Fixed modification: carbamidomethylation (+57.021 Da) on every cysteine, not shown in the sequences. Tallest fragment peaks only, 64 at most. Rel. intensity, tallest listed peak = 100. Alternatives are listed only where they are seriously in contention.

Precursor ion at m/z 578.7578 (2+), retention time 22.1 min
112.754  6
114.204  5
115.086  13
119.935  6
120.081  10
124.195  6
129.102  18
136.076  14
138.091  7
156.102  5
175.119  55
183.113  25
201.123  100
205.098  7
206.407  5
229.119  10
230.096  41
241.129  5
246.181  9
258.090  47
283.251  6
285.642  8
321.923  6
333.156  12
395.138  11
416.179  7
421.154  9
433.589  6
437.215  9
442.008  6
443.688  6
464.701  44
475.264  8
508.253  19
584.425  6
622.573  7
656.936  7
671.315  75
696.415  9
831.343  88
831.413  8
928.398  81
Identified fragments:
* 120.081 = imm. F
* 136.076 = imm. Y
* 175.119 = y1
* 201.123 = a2
* 229.119 = b2
* 230.096 = int. PC-CO
* 258.090 = int. PC
* 395.138 = int. CYA
* 416.179 = y6^2
* 421.154 = int. PCY
* 437.215 = y3
* 464.701 = y7^2
* 508.253 = y4
* 671.315 = y5
* 831.343 = y6
* 928.398 = y7
Ranked matches:
- EVPCYAFDR 99%
Elemental formula: C51H73N13O16S
Theoretical neutral mass: 1155.5019 Da
Mass error: -0.7 ppm
Bond coverage: 6 of 8
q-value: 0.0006
Neutral mass: 1155.501 Da
Order not shown by the fragments: E1-V2, F7-D8

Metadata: The digesting enzyme was trypsin. The instrument used was Q Exactive.